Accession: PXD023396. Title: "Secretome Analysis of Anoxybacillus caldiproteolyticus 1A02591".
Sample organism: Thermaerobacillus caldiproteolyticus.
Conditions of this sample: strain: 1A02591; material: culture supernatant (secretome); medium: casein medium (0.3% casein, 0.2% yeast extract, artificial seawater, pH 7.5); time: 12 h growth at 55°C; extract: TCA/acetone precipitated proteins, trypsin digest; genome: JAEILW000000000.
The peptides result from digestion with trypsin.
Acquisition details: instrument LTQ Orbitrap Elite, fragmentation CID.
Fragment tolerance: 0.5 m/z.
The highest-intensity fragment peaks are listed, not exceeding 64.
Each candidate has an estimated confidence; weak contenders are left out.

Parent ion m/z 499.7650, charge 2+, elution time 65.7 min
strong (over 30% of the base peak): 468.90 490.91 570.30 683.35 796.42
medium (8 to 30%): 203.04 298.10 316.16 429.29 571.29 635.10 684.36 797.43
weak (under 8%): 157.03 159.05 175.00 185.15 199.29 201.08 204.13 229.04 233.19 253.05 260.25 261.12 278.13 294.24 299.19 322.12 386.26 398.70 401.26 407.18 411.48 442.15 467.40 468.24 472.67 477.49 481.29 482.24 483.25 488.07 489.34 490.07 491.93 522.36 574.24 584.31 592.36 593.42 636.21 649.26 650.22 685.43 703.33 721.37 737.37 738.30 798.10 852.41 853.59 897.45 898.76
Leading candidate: TTLIYEMK (0.99)
PTMs: none | Formula: C45H75N9O14S | Error: +0.0 ppm | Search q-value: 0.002 | Protein match: acetyl-CoA C-acyltransferase (HNR31_001949, A0A7V9Z701) | Position in protein: 366-373 | Measured neutral mass: 997.515 Da | Residues whose order the peaks leave open: M7-K8
Peak assignments: 175.00 a2, 185.15 b2-H2O, 203.04 b2, 278.13 y2, 298.10 b3-H2O, 316.16 b3, 398.70 y6++, 401.26 a4, 407.18 y3, 429.29 b4, 490.91 parent-H2O++, 570.30 y4, 571.29 y4 isotope, 683.35 y5, 684.36 y5 isotope, 703.33 b6-H2O, 721.37 b6, 796.42 y6, 797.43 y6 isotope, 897.45 y7